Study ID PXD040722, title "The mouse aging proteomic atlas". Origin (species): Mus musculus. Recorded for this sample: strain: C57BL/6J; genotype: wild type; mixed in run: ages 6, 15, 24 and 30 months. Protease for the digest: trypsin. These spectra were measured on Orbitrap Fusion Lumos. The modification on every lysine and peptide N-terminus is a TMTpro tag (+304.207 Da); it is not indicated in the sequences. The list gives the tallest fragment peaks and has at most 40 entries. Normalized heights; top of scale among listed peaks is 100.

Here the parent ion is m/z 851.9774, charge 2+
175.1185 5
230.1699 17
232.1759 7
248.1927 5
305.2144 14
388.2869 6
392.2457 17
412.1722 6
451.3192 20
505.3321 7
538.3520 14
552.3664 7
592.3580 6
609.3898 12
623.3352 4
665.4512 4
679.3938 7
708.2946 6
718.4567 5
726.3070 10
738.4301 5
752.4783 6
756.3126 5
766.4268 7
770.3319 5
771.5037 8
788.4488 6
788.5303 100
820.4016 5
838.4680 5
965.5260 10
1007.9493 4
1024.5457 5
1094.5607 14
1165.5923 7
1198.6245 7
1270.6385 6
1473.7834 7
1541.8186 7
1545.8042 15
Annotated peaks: 451.3192 -> y(1)+, 538.3520 -> y(2)+, 609.3898 -> y(3)+, 738.4301 -> y(4)+, 1024.5457 -> y(7)+, 1198.6245 -> y(9)+, 392.2457 -> b(1)+, 505.3321 -> b(2)+, 592.3580 -> b(3)+, 679.3938 -> b(4)+, 766.4268 -> b(5)+, 965.5260 -> b(7)+, 1094.5607 -> b(8)+, 1165.5923 -> b(9)+, 305.2144 -> tag ion
Suggested sequence: SLSSSAQEASK (99%)
Formula: C59[13C]14H125N15[15N]4O26
Monoisotopic mass: 1701.9394 Da
Share of listed intensity explained: 37%
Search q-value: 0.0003
Species: Mus musculus